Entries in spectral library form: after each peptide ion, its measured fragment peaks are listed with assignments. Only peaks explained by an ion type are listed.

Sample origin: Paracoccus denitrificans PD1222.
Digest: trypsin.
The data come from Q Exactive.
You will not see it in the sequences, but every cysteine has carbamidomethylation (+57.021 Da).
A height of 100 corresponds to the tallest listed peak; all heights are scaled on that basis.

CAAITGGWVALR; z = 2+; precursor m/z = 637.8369
112.0874;2 (immonium R-NH3)
133.0434;10 (a_1)
143.1184;3 (internal-VA-CO)
157.1336;6 (internal-AI-CO)
158.0924;1 (y_1-NH3)
159.0922;2 (immonium W)
171.1129;3 (internal-VA)
175.1193;17 (y_1)
185.1279;4 (internal-AI)
187.1442;3 (internal-IT-CO)
204.0804;43 (a_2)
215.1399;4 (internal-IT)
232.0753;46 (b_2)
275.1176;1 (a_3)
285.1019;3 (b_3-H2O)
288.2046;3 (y_2)
303.1124;100 (b_3)
359.2395;4 (y_3)
388.2011;7 (a_4)
416.1967;4 (b_4)
458.3074;3 (y_4)
701.4128;5 (y_6)
758.4324;27 (y_7)
859.4794;65 (y_8)
972.5613;23 (y_9)
1043.6010;29 (y_10)
1114.6377;3 (y_11)
Confidence in the match: almost certain